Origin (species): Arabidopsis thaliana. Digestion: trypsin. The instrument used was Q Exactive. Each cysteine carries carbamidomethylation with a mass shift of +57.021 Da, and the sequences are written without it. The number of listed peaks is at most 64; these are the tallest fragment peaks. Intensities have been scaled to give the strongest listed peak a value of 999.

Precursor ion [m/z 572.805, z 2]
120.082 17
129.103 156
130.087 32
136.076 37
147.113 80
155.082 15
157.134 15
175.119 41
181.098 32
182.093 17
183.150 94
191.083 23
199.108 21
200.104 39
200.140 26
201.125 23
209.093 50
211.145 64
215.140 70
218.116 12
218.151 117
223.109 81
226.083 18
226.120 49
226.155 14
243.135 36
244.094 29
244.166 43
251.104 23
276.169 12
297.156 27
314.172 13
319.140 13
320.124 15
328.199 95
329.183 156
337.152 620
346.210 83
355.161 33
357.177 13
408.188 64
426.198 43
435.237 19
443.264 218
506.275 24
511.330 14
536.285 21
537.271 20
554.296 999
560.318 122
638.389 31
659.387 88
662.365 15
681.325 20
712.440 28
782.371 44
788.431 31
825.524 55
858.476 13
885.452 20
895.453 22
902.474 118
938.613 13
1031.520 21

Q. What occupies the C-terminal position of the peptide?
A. Arginine, i.e. R.

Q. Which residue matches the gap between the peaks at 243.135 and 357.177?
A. Between the peaks lies a gap of 114.042, matching asparagine (N), for which the residue mass is 114.043.

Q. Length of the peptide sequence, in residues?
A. Length: 10 residues.

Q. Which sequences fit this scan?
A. LENEVGNITR (prob. 0.99)

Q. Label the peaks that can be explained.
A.
- 175.12: y1
- 276.17: y2
- 560.32: y5
- 659.39: y6
- 788.43: y7
- 902.47: y8
- 1031.52: y9
- 243.14: b2
- 357.18: b3
- 885.45: y8-NH3
- 215.14: a2
- 329.18: a3

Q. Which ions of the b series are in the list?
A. b2 and b3.

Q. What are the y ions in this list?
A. y1, y2, y5, y6, y7, y8 and y9.

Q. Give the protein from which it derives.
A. Uncharacterized protein At2g22400 (At2g22400, Q9SJZ4), residues 160 to 169; it is shared, with other genes numbering 4.